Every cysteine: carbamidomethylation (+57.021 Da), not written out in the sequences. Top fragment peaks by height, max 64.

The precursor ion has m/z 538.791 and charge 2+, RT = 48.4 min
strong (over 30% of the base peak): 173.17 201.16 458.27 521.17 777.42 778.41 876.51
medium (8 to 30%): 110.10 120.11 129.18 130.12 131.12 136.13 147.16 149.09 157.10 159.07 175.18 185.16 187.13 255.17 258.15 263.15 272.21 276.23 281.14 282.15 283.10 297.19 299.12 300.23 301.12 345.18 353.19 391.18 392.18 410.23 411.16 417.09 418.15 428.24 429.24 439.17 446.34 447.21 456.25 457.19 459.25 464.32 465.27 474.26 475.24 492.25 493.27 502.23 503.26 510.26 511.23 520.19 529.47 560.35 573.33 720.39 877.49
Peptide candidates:
1) SLVGFDSVPR (prob. 0.99)
Modifications: none; Elemental formula: C48H77N13O15; Cleavages seen: 6 of 9; Protein's organism: Trypanosoma brucei; Observed mass: 1075.567 Da; Stretches of unproven order: S1-L2, S7-P9
Peak identities:
* 175.18 = y1
* 458.27 = y4
* 573.33 = y5
* 720.39 = y6
* 777.42 = y7
* 876.51 = y8
* 201.16 = b2
* 300.23 = b3
* 157.10 = y1-H2O
* 255.17 = y2-NH3
* 173.17 = a2
* 272.21 = y2 or a3
* 120.11 = immonium F
* 459.25 = y4 iso1
* 778.41 = y7 iso1
* 877.49 = y8 iso1

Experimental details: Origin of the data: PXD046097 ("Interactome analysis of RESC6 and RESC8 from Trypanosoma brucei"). Sample from Trypanosoma brucei. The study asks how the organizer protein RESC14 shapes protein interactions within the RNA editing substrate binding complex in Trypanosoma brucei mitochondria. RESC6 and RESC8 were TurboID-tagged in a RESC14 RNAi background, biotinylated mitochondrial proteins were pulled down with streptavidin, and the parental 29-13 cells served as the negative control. The sample: strain: procyclic form 29-13; material: mitochondrial extract; extract: streptavidin pulldown of biotinylated proteins; genotype: RESC6-TurboID, RESC14 RNAi. The digest was prepared with trypsin. These are HCD spectra acquired on Orbitrap Fusion Lumos. Fragments were measured at unit resolution, so match them within 0.5 m/z.